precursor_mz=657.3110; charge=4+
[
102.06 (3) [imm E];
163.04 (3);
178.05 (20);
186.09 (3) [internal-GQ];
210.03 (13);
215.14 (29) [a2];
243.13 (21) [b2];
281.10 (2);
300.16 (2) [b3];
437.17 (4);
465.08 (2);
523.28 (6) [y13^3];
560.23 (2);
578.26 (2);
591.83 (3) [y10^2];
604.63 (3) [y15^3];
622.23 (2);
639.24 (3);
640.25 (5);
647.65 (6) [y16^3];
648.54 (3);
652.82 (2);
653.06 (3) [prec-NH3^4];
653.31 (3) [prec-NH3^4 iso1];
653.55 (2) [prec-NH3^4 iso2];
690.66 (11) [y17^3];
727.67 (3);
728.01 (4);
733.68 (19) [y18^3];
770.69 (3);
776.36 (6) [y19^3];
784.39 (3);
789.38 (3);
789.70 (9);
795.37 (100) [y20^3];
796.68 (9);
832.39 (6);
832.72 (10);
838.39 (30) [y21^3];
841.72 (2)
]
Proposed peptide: LEGQEEEEDNRDSSMKLSFRAR
Probability: 0.90
Also possible: none
PTMs: none
Monoisotopic mass: 2625.2089 Da
Matched intensity: 68%
Cleavages seen: 9 of 21
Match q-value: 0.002
Source protein: Chromogranin-A (CHGA, P10645)
Residues: 358-379
Organism: Homo sapiens

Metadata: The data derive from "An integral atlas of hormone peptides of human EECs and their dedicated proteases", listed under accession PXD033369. Species sampled: Homo sapiens. Experimental condition: genotype: CPE knockout. There was no protease digestion in this experiment. Instrument | Orbitrap Exploris 480.